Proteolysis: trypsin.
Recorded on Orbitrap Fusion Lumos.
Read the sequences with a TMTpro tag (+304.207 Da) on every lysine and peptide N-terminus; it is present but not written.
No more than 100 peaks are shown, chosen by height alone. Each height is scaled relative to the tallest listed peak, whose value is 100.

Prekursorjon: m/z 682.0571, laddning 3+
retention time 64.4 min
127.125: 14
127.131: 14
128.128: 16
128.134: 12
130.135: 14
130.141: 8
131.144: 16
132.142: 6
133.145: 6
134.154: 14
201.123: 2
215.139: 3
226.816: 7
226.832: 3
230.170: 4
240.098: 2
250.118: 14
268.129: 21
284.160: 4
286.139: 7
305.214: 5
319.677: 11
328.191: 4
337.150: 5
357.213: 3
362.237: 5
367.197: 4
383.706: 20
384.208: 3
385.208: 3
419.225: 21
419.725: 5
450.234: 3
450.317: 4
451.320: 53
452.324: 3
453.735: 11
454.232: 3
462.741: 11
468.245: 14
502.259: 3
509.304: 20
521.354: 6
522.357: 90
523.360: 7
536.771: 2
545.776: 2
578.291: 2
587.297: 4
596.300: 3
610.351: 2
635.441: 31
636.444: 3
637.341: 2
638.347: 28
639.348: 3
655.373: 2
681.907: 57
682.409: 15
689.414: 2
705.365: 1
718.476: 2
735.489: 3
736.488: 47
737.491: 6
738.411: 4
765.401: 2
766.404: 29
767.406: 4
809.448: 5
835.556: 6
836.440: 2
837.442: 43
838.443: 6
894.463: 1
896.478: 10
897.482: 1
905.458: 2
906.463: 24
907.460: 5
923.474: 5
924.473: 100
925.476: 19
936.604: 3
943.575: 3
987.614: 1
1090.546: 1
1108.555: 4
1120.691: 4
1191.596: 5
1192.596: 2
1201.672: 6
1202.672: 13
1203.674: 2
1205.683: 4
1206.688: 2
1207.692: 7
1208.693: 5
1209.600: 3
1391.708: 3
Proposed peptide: GFEQASPSTVTLAK (firm, 99%)
Modifications: only the fixed ones | Calculated monoisotopic mass: 2043.1498 Da | Error: -0.1 ppm | Explained intensity: 70% | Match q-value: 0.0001 | Observed mass: 2043.149 Da | Order taken from the database: P7-S8
Ion assignments:
y1 451.320
y2 522.357
y3 635.441
y4 736.488
y5 835.556
y6 936.604
y8 1120.691
b1 362.237
b2 509.304
b3 638.347
b4 766.404
b5 837.442
b6 924.473
b8 1108.555
b9 1209.600
y4-H2O 718.476
b6-H2O 906.463
b8-H2O 1090.546
b9-H2O 1191.596
b11-H2O 1391.708
a3 610.351
a4 738.411
a5 809.448
a6 896.478
int(TV) 201.123
int(TL) 215.139
int(PST-H2O) 268.129
int(PST) 286.139
int(PSTV) 385.208
cleaved tag 305.214
reporter ion 127.125
reporter ion 127.131
reporter ion 128.128
reporter ion 128.134
reporter ion 130.135
reporter ion 130.141
reporter ion 131.144
reporter ion 132.142
reporter ion 133.145
reporter ion 134.154
y1 M+1 452.324
y2 M+1 523.360
y3 M+1 636.444
b3 M+1 639.348
y4 M+1 737.491
b4 M+1 767.406
b5 M+1 838.443
a6 M+1 897.482
b6-H2O M+1 907.460
b6 M+1 925.476
b9-H2O M+1 1192.596